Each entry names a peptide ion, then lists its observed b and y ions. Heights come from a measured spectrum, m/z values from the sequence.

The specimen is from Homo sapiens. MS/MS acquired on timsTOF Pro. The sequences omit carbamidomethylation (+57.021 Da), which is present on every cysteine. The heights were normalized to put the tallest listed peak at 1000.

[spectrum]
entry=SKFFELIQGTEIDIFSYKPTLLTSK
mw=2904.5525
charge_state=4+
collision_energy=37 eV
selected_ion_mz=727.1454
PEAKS
(335.19) 724 <y3>
(510.27) 558 <b4>
(525.78) 1000 <b9^2+>
(639.31) 526 <b5>
(699.41) 680 <y12^2+>
(752.40) 359 <b6>
(756.92) 558 <y13^2+>
(759.46) 436 <y7>
(813.46) 70 <y14^2+>
(865.48) 654 <b7>
(928.51) 545 <y16^2+>
(957.02) 673 <y17^2+>
(1284.72) 346 <y11>
(1397.80) 308 <y12>

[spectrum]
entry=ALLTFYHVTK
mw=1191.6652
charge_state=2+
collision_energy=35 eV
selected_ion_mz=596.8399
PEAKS
(298.21) 333 <b3>
(484.29) 1000 <y4>
(546.33) 346 <b5>
(647.35) 436 <y5>
(794.42) 436 <y6>
(895.47) 353 <y7>
(1008.55) 333 <y8>
(1046.57) 615 <b9>

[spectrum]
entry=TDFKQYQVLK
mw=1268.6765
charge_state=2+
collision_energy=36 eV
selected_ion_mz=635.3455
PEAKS
(359.27) 619 <y3>
(487.32) 669 <y4>
(620.30) 704 <b5>
(650.39) 1000 <y5>
(778.45) 475 <y6>
(783.37) 619 <b6>
(906.54) 347 <y7>
(911.43) 508 <b7>
(1053.61) 441 <y8>

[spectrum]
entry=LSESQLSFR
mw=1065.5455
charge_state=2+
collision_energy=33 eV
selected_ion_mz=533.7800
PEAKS
(409.22) 522 <y3>
(522.30) 829 <y4>
(650.36) 369 <y5>
(737.39) 648 <y6>
(866.44) 432 <y7>
(953.47) 1000 <y8>

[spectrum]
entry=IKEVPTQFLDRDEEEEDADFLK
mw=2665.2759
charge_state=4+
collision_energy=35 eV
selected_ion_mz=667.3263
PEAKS
(470.30) 664 <b4>
(567.35) 552 <b5>
(708.36) 168 <y6>
(748.33) 1000 <y12^2+>
(796.46) 360 <b7>
(862.39) 704 <y14^2+>
(935.92) 752 <y15^2+>
(999.95) 480 <y16^2+>
(1095.48) 400 <y9>

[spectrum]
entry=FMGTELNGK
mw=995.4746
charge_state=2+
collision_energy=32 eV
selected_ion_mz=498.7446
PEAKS
(279.12) 653 <b2>
(318.18) 1000 <y3>
(431.26) 866 <y4>
(560.30) 276 <y5>
(718.37) 488 <y7>
(849.41) 488 <y8>